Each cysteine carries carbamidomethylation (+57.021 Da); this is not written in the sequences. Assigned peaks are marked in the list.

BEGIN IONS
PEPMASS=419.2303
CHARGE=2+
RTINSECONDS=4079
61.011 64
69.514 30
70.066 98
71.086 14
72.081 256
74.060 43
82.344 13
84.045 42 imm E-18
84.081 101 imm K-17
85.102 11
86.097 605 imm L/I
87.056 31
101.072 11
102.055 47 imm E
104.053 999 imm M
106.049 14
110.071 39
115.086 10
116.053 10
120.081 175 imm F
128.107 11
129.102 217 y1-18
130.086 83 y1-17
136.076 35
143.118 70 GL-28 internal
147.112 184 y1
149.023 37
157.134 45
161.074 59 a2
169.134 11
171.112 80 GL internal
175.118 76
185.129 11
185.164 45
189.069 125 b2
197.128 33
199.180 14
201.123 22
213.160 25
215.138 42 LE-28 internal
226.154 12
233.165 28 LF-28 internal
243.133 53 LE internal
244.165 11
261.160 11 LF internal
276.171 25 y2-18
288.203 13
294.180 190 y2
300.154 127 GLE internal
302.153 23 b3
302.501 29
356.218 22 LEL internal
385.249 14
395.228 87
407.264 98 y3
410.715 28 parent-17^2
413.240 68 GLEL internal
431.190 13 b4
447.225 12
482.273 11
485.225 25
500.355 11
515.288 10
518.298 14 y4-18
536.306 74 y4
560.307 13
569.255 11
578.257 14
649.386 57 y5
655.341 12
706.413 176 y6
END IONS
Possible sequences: {"MGLELFK": "almost certain"}
Elemental formula: C39H64N8O10S; Theoretical neutral mass: 836.4466 Da; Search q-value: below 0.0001; Source protein: Diacylglycerol kinase (A0A7M7H7D2); Residues: 706-712; Taxon: Nasonia vitripennis; Measured neutral mass: 836.446 Da; Stretches of unproven order: none

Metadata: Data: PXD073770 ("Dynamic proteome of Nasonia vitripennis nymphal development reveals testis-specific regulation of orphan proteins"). The sample material stems from Nasonia vitripennis. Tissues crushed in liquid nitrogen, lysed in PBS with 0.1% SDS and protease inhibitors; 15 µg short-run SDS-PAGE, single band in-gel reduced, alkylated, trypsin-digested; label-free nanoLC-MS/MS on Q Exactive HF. Enzymatic digestion was performed using trypsin. Acquired on Q Exactive HF.